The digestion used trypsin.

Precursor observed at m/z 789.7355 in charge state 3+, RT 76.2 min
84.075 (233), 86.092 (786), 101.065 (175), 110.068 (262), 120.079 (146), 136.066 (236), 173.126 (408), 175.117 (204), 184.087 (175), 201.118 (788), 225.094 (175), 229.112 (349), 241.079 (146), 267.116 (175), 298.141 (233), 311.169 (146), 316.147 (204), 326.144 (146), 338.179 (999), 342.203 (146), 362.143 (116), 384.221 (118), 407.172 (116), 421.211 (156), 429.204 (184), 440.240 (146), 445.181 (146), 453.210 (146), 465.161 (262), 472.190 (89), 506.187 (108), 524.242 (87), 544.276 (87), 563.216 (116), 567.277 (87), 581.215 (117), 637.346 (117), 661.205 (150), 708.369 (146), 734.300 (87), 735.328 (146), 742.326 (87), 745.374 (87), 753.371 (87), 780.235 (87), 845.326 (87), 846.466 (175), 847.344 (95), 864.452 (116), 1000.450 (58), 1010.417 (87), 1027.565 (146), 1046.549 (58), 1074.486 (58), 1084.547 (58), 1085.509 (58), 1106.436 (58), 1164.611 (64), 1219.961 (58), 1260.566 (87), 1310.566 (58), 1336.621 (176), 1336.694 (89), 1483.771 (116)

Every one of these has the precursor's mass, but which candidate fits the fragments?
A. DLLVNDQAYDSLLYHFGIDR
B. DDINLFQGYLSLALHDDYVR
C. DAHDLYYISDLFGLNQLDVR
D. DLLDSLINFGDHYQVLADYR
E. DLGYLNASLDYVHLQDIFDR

D. Matched b and y ions stand at 3 for A, 1 for B, 1 for C, 12 for D and 2 for E.

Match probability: 99%
Ions assigned: 338.179 -> y2, 201.118 -> a2, 229.112 -> b2, 110.068 -> immonium H, 298.141 -> int(LDS-H2O), 175.117 -> y1, 316.147 -> int(LDS), 1336.621 -> y11, 846.466 -> y7-H2O, 120.079 -> immonium F, 342.203 -> b3, 453.210 -> y3, 637.346 -> y5, 864.452 -> y7, 524.242 -> y4, 544.276 -> b5, 742.326 -> y12++, 1164.611 -> y9